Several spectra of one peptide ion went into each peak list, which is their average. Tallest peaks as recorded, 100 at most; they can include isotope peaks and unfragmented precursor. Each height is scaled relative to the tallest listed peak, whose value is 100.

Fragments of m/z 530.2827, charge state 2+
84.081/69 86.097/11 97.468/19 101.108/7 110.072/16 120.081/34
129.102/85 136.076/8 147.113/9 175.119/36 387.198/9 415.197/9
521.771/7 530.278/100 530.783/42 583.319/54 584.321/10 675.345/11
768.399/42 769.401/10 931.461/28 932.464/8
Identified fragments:
precursor 2+ 530.278
immonium K-NH3 84.081
y5 583.319
y7 768.399
precursor 2+ 13C 530.783
y1 175.119
y8 931.461
y5 13C 584.321
y7 13C 769.401
y3 387.198
y8 13C 932.464
immonium Y 136.076
precursor-NH3 2+ 521.771
a1 101.108
Hits:
  KYGQPVPDR 99%
Modified residues: none
Elemental formula: C47H74N14O14
Theoretical neutral mass: 1058.5509 Da
Share of listed intensity explained: 69%
Bonds covered: 5 of 8
Order not fixed by the main ion series: G3-Q4, P5-V6, P7-D8

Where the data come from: The sample is from Escherichia coli. Fragmented using HCD.